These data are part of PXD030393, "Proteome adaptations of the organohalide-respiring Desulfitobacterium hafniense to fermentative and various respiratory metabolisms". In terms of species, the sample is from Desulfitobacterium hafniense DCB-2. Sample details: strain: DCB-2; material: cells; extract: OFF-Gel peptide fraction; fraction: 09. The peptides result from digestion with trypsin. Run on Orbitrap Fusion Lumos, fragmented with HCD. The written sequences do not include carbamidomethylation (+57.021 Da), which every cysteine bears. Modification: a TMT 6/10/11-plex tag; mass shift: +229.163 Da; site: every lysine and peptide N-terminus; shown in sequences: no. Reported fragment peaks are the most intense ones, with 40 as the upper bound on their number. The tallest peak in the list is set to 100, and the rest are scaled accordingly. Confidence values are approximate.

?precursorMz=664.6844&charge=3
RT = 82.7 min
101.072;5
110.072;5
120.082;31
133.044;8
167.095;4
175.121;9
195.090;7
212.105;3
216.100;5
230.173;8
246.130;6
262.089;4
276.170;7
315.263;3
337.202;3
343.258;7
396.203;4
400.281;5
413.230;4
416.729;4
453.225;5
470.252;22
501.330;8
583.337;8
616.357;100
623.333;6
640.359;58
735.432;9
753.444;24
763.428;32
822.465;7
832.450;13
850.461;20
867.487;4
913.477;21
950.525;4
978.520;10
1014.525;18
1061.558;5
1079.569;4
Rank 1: LGTDFSQTCIGIGHTR
Reliability: 0.99
Mods: only the fixed ones
Calculated monoisotopic mass: 1991.0097 Da
Mass error: +10.8 ppm
Intensity explained: 96%
Backbone bonds with an ion: 15 of 15
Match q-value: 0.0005
Protein match: Glutamine--fructose-6-phosphate aminotransferase [isomerizing] (glmS, B8FX13)
Taxon: Desulfitobacterium hafniense
Precursor neutral mass: 1991.031 Da
What each peak is: 616.357 = b4 | 640.359 = y6 | 763.428 = b5 | 120.082 = Imm-F | 753.444 = y7 | 470.252 = y4 | 913.477 = y8 | 850.461 = b6 | 1014.525 = y9 | 832.450 = b6-H2O | 978.520 = b7 | 175.121 = y1 | 735.432 = y7-H2O | 583.337 = y5 | 501.330 = b3 | 133.044 = Imm-C(cam) | 230.173 = tag ion | 195.090 = internal GH | 822.465 = a6 | 343.258 = b1 | 276.170 = y2 | 623.333 = y6-NH3 | 110.072 = Imm-H | 400.281 = b2 | 1061.558 = b8-H2O | 453.225 = y4-NH3 | 101.072 = Imm-Q | 216.100 = internal SQ | 413.230 = y3 | 950.525 = a7 | 1079.569 = b8 | 396.203 = y3-NH3 | 262.089 = internal TC | 167.095 = internal GH-CO | 315.263 = a1